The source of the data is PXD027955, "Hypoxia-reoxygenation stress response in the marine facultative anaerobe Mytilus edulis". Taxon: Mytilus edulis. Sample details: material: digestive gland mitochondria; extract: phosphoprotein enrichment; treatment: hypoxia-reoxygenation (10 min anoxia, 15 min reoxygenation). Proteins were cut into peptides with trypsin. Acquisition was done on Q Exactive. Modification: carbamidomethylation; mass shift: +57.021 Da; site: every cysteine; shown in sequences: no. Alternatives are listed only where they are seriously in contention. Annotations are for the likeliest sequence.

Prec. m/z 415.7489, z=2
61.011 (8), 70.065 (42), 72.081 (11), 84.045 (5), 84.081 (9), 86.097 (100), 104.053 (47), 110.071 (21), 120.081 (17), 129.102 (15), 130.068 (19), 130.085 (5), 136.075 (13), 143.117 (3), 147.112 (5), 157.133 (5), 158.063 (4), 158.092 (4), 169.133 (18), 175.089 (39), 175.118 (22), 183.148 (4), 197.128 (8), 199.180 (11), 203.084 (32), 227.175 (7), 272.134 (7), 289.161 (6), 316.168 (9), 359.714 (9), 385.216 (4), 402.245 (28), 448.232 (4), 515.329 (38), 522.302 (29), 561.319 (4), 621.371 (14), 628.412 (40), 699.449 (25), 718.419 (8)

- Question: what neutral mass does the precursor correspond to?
  The neutral mass is 829.483 Da, from (m/z − 1.00728) × 2.

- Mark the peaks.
  175.118 [y1] | 289.161 [y2] | 402.245 [y3] | 515.329 [y4] | 628.412 [y5] | 699.449 [y6] | 203.084 [b2] | 316.168 [b3] | 158.092 [y1-NH3] | 272.134 [y2-NH3] | 385.216 [y3-NH3] | 175.089 [a2] | 199.180 [int LL-CO] | 227.175 [int LL] | 86.097 [immonium L/I] | 104.053 [immonium M]

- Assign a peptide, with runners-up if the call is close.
  MALLLNR
Certainty: 99%

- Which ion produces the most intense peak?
  The peak at m/z 86.097 is assigned to immonium L/I, which represents the immonium ion of leucine or isoleucine.